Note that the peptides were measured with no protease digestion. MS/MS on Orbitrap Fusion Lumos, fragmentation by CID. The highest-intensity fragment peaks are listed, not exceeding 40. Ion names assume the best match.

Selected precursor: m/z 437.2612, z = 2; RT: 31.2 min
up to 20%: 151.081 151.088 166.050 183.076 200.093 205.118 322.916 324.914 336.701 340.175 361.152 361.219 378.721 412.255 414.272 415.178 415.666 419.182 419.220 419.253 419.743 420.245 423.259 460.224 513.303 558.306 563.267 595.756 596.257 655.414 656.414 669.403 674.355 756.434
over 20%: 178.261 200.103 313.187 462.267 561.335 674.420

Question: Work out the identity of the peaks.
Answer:
mz,ion
205.118,y2
361.219,y3
462.267,y4
561.335,y5
674.420,y6
200.103,b2
313.187,b3
412.255,b4
513.303,b5
669.403,b6
756.434,b7
378.721,b7^2
656.414,y6-H2O
183.076,b2-NH3

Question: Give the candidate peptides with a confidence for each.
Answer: AQIVTRSV (prob. 99%)